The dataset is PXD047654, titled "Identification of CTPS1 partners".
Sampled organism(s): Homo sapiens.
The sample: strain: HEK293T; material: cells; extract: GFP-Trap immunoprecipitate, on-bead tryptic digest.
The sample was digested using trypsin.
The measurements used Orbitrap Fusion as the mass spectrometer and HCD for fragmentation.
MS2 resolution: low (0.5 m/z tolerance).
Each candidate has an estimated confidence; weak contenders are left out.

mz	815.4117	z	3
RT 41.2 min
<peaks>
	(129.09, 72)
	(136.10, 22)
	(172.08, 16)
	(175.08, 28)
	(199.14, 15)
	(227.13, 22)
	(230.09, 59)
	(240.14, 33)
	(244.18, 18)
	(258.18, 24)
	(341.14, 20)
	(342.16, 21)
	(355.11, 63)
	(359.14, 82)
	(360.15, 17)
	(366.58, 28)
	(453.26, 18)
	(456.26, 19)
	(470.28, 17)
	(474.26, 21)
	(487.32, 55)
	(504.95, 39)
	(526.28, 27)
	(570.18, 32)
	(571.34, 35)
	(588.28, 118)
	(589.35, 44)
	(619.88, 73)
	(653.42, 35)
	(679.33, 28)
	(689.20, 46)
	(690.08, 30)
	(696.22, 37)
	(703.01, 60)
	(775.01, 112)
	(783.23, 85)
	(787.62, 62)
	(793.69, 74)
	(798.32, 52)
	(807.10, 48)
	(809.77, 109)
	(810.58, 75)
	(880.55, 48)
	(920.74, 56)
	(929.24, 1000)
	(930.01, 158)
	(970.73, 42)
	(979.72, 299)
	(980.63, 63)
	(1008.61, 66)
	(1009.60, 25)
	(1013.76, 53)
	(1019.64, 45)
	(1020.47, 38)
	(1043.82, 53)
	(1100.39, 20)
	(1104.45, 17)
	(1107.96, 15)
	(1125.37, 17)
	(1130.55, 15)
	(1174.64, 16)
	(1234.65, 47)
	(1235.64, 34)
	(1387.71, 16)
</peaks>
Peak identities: y1 = 175.08 | y12^2+ = 703.01 | y16^2+ = 880.55 | y17^2+ = 929.24 | y18^2+ = 979.72 | y19^2+ = 1043.82 | y19^3+ = 696.22 | b2 = 230.09 | b3 = 359.14 | b4 = 487.32 | b5 = 588.28 | b3-17 = 342.16 | b5-18 = 570.18 | b5-17 = 571.34 | p-18^3+ = 809.77 | immonium Y = 136.10 | b3 iso1 = 360.15 | b5 iso1 = 589.35
Best candidate: NDEKTPQGAVPAYLLDREGQSR
Assignment confidence: 0.90
Molecular formula: C103H166N32O37
Precursor mass error: +1.7 ppm
Bonds covered: 7 of 21
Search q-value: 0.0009
Protein's organism: Homo sapiens
Neutral mass: 2443.213 Da